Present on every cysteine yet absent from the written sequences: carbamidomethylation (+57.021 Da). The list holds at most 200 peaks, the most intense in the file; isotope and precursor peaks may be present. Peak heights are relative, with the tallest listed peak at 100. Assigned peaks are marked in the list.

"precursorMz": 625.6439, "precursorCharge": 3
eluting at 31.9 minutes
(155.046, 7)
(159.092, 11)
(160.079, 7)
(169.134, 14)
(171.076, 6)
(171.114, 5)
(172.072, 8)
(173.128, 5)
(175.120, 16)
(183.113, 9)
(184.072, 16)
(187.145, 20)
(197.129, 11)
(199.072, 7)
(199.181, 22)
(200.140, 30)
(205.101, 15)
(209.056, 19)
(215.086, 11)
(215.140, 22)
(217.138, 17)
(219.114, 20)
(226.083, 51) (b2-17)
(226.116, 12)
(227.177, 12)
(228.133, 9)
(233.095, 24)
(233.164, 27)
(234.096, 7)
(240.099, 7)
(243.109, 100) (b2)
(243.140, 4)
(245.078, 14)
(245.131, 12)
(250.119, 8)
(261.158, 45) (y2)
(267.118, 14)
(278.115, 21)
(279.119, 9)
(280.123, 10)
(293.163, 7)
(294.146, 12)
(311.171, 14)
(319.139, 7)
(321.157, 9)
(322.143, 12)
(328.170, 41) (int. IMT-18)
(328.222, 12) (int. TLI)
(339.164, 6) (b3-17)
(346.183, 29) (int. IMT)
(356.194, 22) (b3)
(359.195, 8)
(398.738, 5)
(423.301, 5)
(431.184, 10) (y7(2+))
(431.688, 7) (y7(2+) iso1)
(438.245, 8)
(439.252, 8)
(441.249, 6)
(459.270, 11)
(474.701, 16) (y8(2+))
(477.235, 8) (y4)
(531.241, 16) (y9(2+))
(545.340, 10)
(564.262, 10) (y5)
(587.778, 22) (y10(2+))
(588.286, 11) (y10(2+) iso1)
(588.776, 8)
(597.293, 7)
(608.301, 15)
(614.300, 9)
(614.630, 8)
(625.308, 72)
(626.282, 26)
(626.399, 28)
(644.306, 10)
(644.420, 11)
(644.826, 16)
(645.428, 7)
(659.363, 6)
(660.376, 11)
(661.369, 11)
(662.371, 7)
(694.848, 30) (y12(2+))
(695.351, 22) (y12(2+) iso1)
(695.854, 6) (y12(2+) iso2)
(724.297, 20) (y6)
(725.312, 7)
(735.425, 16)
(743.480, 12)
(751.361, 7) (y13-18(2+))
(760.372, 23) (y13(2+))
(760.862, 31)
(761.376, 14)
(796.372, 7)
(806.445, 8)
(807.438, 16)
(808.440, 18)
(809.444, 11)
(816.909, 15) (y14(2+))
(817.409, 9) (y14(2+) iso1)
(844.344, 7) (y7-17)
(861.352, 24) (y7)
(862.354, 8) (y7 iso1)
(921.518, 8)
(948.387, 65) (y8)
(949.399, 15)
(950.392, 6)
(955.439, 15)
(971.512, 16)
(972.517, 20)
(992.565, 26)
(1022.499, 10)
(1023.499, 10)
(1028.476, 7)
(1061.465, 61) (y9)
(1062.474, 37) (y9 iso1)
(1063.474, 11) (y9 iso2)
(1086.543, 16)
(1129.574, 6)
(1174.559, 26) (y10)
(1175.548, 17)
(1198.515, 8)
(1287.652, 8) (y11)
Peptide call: NQIMTLILSHCSSENK
Estimated probability: 0.99
Monoisotopic mass: 1873.9026 Da; Precursor mass error: +3.9 ppm; Backbone bonds with an ion: 12 of 15; Observed mass: 1873.910 Da; Order not fixed by the main ion series: N1-Q2, S13-E14, N15-K16

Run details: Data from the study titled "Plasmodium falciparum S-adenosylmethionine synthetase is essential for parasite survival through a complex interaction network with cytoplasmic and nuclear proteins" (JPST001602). The sample: organism: Plasmodium falciparum; strain: NF54; extract: streptavidin pull-down of biotinylated proteins; method: nanoLC-MS/MS Orbitrap Exploris 480 DDA positive mode. The proteins underwent trypsin digestion. Precursors were fragmented using HCD.